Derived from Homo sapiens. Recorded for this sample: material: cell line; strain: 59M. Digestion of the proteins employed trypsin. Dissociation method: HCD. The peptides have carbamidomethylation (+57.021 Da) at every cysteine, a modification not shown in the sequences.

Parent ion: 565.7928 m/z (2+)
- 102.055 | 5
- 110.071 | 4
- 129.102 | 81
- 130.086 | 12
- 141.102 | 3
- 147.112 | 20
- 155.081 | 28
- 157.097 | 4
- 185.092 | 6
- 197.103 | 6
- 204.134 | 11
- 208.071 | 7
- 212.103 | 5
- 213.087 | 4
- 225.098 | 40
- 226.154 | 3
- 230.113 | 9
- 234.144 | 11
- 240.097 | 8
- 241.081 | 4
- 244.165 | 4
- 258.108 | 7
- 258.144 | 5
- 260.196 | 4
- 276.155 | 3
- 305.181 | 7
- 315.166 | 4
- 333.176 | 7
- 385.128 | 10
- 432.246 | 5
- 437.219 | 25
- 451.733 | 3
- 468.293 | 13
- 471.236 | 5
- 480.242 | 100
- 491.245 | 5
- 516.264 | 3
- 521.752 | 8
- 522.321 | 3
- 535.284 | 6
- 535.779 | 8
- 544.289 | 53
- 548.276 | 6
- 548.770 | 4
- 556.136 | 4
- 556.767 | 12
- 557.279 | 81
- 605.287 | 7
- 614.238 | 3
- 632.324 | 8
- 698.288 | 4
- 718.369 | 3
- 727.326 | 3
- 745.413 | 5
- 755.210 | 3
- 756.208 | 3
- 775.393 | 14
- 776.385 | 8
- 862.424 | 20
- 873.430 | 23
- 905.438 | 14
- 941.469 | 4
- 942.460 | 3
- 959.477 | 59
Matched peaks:
147.112  y1
234.144  y2
305.181  y3
491.245  y5
605.287  y6
718.369  y7
775.393  y8
862.424  y9
959.477  y10
480.242  y10^2
129.102  y1-H2O
130.086  y1-NH3
941.469  y10-H2O
471.236  y10-H2O^2
557.279  precursor-NH3^2
157.097  PS-CO internal
185.092  PS internal
240.097  GEA-H2O internal
258.108  GEA internal
258.144  SGL internal
102.055  Imm-E
Candidate peptides: {"[Carbamyl]-KPSGLNGEASK": "near certain"}
Mods: carbamylation on the N-terminus
Formula: C46H79N15O18
Theoretical neutral mass: 1129.5728 Da
Precursor error: -1.5 ppm
Intensity explained: 55%
Protein's organism: Homo sapiens
Precursor neutral mass: 1129.571 Da
Residues the ladder does not order: G7-E8